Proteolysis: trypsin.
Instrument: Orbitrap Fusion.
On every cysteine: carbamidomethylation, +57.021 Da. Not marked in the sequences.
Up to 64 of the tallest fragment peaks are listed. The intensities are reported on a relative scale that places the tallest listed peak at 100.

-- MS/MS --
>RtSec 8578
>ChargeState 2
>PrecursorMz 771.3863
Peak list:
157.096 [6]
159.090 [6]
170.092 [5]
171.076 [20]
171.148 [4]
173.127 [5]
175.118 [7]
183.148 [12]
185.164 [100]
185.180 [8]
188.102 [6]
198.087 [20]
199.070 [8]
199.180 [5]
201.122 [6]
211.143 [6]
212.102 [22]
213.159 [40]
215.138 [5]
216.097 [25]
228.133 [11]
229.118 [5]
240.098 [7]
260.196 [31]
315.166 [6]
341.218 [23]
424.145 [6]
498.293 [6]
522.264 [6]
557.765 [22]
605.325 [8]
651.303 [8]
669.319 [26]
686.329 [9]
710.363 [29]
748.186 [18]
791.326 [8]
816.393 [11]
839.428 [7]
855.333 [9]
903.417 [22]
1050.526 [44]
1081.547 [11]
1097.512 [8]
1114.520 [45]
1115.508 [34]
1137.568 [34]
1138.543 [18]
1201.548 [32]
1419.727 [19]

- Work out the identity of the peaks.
  a_2 (185.164), QS-CO internal (188.102), QS-H2O internal (198.087), DI-CO internal (201.122), PN internal (212.102), b_2 (213.159), QS internal (216.097), VQ internal (228.133), DI internal (229.118), y_2 (260.196), VQS internal (315.166), b_3 (341.218), y_4 (522.264), y_9^2 (557.765), y_5-CH4SO (605.325), y_5 (669.319), y_6 (816.393), y_7-CH4SO (839.428), y_7 (903.417), y_9-CH4SO (1050.526), y_9 (1114.520), y_10 (1201.548)

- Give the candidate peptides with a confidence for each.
  LVQSPNSFFM(ox)DIK, probability 0.99

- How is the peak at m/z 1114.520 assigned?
  The peak at m/z 1114.520 comes from y_9, that is, the last 9 residues (PNSFFMDIK), charge 1+.

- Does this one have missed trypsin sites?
  None present.

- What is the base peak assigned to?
  m/z 185.164 is labelled a_2, which refers to the first 2 residues (LV), charge 1+, minus CO.